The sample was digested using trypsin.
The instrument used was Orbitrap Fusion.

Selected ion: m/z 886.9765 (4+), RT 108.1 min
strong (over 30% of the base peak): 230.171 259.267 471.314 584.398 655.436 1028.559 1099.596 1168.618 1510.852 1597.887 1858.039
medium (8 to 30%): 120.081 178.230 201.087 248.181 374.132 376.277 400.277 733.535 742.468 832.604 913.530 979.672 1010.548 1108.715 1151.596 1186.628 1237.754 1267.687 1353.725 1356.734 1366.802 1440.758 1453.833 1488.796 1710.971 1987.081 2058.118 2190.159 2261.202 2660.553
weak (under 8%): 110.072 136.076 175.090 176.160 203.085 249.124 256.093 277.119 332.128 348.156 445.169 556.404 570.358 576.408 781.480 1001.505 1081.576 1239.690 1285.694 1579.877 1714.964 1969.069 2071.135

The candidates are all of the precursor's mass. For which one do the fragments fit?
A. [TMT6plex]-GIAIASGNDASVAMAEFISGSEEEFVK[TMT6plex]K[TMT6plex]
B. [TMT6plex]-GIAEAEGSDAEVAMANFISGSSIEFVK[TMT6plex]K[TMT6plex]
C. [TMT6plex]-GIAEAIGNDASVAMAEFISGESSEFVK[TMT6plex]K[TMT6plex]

Choose A, [TMT6plex]-GIAIASGNDASVAMAEFISGSEEEFVK[TMT6plex]K[TMT6plex].

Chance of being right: 0.99
What each peak is:
immonium F 120.081
int. AM-CO 175.090
int. AE 201.087
int. AM 203.085
whole tag 230.171
int. EF-CO 249.124
int. EF 277.119
int. MAE 332.128
int. AEF 348.156
int. SGND 374.132
y1 376.277
b2 400.277
b3 471.314
a4 556.404
b4 584.398
b5 655.436
y2 733.535
b6 742.468
b7-H2O 781.480
y3 832.604
b8 913.530
y4 979.672
b9-H2O 1010.548
b9 1028.559
b10-H2O 1081.576
b10 1099.596
y5 1108.715
b11-H2O 1168.618
b11 1186.628
y6 1237.754
b12-H2O 1267.687
b12 1285.694
b13 1356.734
y7 1366.802
y8 1453.833
y9 1510.852
y10-H2O 1579.877
y10 1597.887
y11 1710.971
y12 1858.039
y13-H2O 1969.069
y13 1987.081
y14 2058.118